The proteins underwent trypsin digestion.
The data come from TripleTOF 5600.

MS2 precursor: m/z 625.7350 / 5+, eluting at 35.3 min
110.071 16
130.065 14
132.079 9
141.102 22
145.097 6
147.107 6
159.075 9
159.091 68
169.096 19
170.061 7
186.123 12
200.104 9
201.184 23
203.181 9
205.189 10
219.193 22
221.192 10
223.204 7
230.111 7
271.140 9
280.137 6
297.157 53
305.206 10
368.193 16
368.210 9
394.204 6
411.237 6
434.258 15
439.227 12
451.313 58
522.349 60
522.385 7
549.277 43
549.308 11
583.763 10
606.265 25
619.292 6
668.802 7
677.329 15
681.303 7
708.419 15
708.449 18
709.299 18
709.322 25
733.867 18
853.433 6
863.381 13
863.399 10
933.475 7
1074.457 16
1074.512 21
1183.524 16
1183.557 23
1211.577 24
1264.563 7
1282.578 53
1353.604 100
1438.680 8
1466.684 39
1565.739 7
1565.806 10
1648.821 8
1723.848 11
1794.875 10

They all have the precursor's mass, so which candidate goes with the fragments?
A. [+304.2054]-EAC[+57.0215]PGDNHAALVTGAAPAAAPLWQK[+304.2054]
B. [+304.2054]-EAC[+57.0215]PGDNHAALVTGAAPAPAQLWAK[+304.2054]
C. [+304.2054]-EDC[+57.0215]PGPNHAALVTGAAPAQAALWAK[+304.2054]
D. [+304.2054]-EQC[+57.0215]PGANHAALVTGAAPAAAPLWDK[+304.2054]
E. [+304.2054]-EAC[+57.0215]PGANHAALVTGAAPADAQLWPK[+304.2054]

Candidate C. b and y ions with a match: 2 for A, 3 for B, 15 for C, 2 for D and 2 for E.

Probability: 99%
Identified fragments: 451.313 -> y1, 522.349 -> y2, 708.419 -> y3, 434.258 -> b1, 549.277 -> b2, 709.322 -> b3, 863.381 -> b5, 1074.457 -> b7, 606.265 -> b8^2+, 1282.578 -> b9, 1353.604 -> b10, 1466.684 -> b11, 733.867 -> b11^2+, 1565.739 -> b12, 1723.848 -> b14, 1794.875 -> b15, 933.475 -> b16^2+, 1264.563 -> b9-18, 668.802 -> b10-17^2+, 1648.821 -> b13-18, 853.433 -> b14-18^2+, 681.303 -> a3, 141.102 -> int AP-28, 159.075 -> int TG, 169.096 -> int AP, 200.104 -> int AQ, 230.111 -> int TGA, 271.140 -> int AQA, 280.137 -> int HAA, 368.193 -> int APAQ, 439.227 -> int PAQAA, 110.071 -> imm(H), 159.091 -> imm(W)